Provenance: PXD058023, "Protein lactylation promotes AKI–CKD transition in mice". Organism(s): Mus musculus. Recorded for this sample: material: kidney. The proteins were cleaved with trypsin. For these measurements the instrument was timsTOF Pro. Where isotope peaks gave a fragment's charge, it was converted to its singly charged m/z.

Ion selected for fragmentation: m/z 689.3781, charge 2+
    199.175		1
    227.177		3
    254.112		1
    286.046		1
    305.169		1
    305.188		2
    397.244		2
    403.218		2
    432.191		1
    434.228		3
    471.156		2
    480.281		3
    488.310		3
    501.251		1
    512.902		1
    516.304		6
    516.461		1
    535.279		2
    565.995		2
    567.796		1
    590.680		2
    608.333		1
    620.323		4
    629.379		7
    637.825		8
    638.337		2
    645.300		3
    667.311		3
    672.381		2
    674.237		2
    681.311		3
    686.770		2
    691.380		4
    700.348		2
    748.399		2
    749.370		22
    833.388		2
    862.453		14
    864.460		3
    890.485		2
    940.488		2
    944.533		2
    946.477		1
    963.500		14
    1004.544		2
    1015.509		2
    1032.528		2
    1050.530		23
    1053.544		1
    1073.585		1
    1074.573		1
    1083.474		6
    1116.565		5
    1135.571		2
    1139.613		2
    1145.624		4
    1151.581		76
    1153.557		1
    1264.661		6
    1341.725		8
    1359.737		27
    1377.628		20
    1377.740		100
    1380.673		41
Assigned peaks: 1377.740: p+ | 1151.581: y10+ | 1050.530: y9+ | 749.370: y6+ | 963.500: y8+ | 862.453: y7+ | 629.379: b6+ | 1264.661: y11+ | 516.304: b5+ | 620.323: y5+ | 227.177: b2+ | 434.228: y4+ | 488.310: a5+ | 944.533: b8+ | 403.218: internal ITST | 1032.528: y9-H2O+ | 397.244: b4-H2O+ | 946.477: y8-NH3+ | 1073.585: b9+
Best hit: IITSTLEK[Carboxymethyl]EASK
Chance of being right: 75%
Runners-up: other (25%)
Measured neutral mass: 1376.742 Da